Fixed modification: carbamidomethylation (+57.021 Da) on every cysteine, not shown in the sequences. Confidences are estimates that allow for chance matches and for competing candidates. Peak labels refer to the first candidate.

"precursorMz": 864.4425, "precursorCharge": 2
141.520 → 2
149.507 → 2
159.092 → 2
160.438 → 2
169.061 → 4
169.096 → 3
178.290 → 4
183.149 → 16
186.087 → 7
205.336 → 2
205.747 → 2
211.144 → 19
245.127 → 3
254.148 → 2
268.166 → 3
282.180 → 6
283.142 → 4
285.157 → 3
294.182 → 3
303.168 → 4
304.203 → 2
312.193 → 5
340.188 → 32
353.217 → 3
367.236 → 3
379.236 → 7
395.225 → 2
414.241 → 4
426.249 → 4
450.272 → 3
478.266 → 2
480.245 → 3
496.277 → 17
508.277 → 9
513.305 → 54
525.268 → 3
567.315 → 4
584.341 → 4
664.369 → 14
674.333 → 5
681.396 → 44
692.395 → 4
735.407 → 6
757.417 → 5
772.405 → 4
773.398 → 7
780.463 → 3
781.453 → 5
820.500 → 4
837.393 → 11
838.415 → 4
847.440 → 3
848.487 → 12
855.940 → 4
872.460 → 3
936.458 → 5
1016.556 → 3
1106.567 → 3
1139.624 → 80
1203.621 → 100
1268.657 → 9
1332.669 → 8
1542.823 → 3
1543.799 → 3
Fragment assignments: 169.061 (b2-NH3) | 186.087 (b2) | 283.142 (b3) | 340.188 (int PLE) | 367.236 (int PK[Acetyl]V) | 426.249 (y4) | 496.277 (int EPK[Acetyl]V) | 525.268 (b5) | 674.333 (y6) | 773.398 (y7-CH4SO) | 837.393 (y7) | 855.940 (parent-NH3++) | 872.460 (y8-CH4SO) | 936.458 (y8) | 1106.567 (y9) | 1139.624 (y10-CH4SO) | 1203.621 (y10) | 1332.669 (y11) | 1542.823 (y13)
Best hit: GQPLEPK[Acetyl]VYTM[Oxidation]GPPR
P(correct): 90%
Mods: acetylation on K7 and oxidation on M11
Formula: C77H122N20O23S
Error: -0.5 ppm
Backbone bonds with an ion: 9 of 14
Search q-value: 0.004
Measured neutral mass: 1726.870 Da
Stretches of unproven order: G1-Q2, T10-M11, G12-R15

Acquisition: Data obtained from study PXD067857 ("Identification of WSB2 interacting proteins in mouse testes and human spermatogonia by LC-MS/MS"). The study covers Homo sapiens and Mus musculus. Sample conditions: material: spermatogonia cell line lysate; treatment: anti-WSB2 pull-down. The digestion used trypsin. For these measurements the instrument was Orbitrap Fusion Lumos. Fragment peaks have been charge-reduced to 1+ wherever their charge could be determined.